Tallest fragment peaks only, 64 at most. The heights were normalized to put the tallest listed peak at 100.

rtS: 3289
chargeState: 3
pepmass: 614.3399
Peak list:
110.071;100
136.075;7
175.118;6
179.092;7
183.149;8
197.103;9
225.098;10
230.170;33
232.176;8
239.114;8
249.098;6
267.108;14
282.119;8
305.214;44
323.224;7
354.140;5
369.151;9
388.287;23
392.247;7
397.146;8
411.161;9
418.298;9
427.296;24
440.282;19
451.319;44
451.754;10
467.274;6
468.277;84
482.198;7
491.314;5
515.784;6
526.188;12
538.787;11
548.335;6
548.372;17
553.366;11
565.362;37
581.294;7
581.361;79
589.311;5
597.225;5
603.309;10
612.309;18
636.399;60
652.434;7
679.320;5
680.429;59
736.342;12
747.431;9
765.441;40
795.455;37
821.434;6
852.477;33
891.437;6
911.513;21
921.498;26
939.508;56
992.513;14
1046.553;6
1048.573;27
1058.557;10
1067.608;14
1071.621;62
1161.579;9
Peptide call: [TMTpro]-YIVN[Deamidated]GSHEANK[TMTpro]
Reliability: 0.99
Modifications: a TMTpro tag on the N-terminus, deamidation on N4 and a TMTpro tag on K11
Molecular formula: C69[13C]14H131N17[15N]4O25
Calculated monoisotopic mass: 1839.9976 Da
Mass error: +0.1 ppm
Matched intensity: 71%
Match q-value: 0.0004
Organism: Mus musculus
Matched peaks: H immonium (110.07); Y immonium (136.08); SH-CO internal (197.10); SH internal (225.10); HE-CO internal (239.11); HE-H2O internal (249.10); HE internal (267.11); GSH internal (282.12); whole tag (305.21); SHE internal (354.14); N[Deamidated]GSH internal (397.15); GSHE internal (411.16); a1 (440.28); y1 (451.32); y5 2+ (451.75); b1 (468.28); b7 2+ (538.79); y2-NH3 (548.34); a2 (553.37); y2 (565.36); y8 2+ (581.29); b2 (581.36); b8 2+ (603.31); y3 (636.40); a3 (652.43); b3 (680.43); y4-H2O (747.43); y4 (765.44); b4 (795.46); b5 (852.48); a6 (911.51); b6-H2O (921.50); b6 (939.51); y7 (1046.55); b7-H2O (1058.56); y8 (1161.58)

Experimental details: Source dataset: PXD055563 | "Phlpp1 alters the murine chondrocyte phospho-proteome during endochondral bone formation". The origin of the sample is Mus musculus. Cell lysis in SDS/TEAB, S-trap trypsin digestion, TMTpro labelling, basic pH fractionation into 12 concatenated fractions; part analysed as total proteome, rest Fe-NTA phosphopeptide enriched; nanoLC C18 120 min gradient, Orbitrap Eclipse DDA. Sample conditions: material: chondrocytes; extract: total protein (unenriched); fraction: 03. The digest was prepared with trypsin.